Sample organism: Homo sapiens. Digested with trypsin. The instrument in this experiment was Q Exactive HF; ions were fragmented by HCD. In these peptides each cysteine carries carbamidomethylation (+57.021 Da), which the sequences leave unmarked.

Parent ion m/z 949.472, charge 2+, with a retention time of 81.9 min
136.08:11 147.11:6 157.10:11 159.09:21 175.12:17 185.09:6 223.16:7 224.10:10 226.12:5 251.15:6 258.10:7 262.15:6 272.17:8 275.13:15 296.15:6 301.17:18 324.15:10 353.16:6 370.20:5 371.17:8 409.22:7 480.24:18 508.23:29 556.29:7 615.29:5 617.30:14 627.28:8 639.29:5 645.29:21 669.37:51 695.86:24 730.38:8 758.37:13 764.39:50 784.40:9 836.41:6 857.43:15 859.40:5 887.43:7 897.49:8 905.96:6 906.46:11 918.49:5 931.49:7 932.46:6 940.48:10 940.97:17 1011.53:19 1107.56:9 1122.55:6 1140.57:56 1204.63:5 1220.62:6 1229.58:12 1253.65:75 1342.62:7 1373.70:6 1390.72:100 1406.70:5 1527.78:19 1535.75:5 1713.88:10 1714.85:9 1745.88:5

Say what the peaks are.
175.12 = y1 +R | 262.15 = y2 +S | 409.22 = y3 +F | 556.29 = y4 +F | 669.37 = y5 +L | 784.40 = y6 +D | 897.49 = y7 +L | 1011.53 = y8 +N | 1140.57 = y9 +E | 1253.65 = y10 +I | 1390.72 = y11 +H | 695.86 = y11++ | 1527.78 = y12 +H | 764.39 = y12++ | 857.43 = y13++ +W | 905.96 = y14++ +P | 185.09 = b2 +SP | 371.17 = b3 +W | 508.23 = b4 +H | 645.29 = b5 +H | 758.37 = b6 +I | 1229.58 = b10 | 615.29 = b10++ | 1122.55 = y9-H2O | 1373.70 = y11-NH3 | 353.16 = b3-H2O | 627.28 = b5-H2O | 157.10 = a2 | 480.24 = a4 | 617.30 = a5 | 730.38 = a6 | 940.48 = precursor-H2O++ | 940.97 = precursor-NH3++ | 223.16 = int HI-CO | 251.15 = int HI | 275.13 = int HH | 296.15 = int WH-CO | 324.15 = int WH | 159.09 = Imm-W | 906.46 = y14++ M+1

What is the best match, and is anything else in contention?
SPWHHIENLDLFFSR
Confidence in the match: very high, 99%